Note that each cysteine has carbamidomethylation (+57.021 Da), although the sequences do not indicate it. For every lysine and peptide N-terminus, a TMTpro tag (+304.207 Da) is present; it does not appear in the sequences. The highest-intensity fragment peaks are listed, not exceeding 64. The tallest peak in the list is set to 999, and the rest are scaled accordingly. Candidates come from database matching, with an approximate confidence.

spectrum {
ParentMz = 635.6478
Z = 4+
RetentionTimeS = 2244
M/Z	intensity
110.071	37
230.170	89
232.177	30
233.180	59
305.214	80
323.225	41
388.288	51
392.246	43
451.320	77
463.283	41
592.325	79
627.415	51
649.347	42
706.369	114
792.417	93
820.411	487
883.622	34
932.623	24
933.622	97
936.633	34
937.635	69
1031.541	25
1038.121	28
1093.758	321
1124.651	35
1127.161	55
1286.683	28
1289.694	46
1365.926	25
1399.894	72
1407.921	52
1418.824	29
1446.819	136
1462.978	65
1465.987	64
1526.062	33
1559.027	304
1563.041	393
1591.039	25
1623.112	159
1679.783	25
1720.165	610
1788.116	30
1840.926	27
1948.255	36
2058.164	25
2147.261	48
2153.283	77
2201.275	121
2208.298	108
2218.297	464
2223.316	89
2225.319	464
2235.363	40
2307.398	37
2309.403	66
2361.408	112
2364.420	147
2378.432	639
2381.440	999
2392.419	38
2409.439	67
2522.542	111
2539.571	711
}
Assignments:
- 305.214: cleaved tag
- 392.246: b(1)
- 451.320: y(1)
- 463.283: b(2)
- 592.325: b(3)
- 627.415: internal-PPK
- 649.347: b(4)
- 706.369: b(5)
- 792.417: a(6)
- 820.411: b(6)
- 883.622: y(2)
- 1093.758: y(4)
- 1418.824: a(9)
- 1446.819: b(9)
- 1526.062: y(5)
- 1623.112: y(6)
- 1720.165: y(7)
- 1948.255: y(10)
- 2539.571: precursor
Proposed peptide: SAEGGNPPKPLKK (0.99)
Modified residues: only the fixed ones
Chemical formula: C90[13C]28H199N21[15N]8O30
Monoisotopic mass: 2538.5640 Da
Precursor mass error: -0.7 ppm
Intensity explained: 37%
Bonds covered: 11 of 12
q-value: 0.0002
Taxon: Rattus norvegicus
Neutral mass: 2538.562 Da
Order not fixed by the main ion series: P10-L11

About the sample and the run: Taxon: Rattus norvegicus. Sample details: material: hippocampus; time: aged (70 weeks old at start); tmt mix: ethanol gavage and water gavage rats; fraction: 16. Protease: trypsin. What were the spectra measured on? Q Exactive HF.